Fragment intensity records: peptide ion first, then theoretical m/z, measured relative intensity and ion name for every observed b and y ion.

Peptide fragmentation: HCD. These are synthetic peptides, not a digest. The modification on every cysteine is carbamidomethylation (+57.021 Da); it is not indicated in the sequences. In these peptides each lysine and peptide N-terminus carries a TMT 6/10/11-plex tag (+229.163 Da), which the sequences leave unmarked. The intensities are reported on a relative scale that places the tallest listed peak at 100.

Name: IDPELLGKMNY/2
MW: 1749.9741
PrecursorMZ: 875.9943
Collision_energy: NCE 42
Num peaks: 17
343.254 23 b1
458.281 100 b2
555.334 2 b3
662.916 4 b8 2+
684.377 22 b4
728.436 2 b9 2+
784.422 6 y4
785.457 2 b10 2+
797.461 13 b5
841.444 16 y5
910.545 6 b6
954.528 9 y6
967.566 3 b7
1067.612 6 y7
1196.655 1 y8
1293.707 12 y9
1408.734 2 y10

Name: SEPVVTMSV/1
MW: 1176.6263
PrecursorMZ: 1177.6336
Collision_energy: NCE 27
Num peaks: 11
317.202 6 b1
446.245 81 b2
536.275 3 y5
543.298 8 b3
642.366 65 b4
732.396 18 y7
741.434 100 b5
842.482 62 b6
861.439 4 y8
973.523 56 b7
1060.555 37 b8

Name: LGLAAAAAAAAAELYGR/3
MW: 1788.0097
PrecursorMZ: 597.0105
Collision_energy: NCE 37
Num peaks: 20
175.119 12 y1
232.140 14 y2
343.254 4 b1
395.204 21 y3
508.288 32 y4
513.360 12 b3
584.397 44 b4
637.330 36 y5
655.434 100 b5
708.367 63 y6
726.471 85 b6
779.405 69 y7
797.508 47 b7
850.442 67 y8
868.545 20 b8
921.479 43 y9
939.582 6 b9
992.516 20 y10
1010.620 2 b10
1063.553 6 y11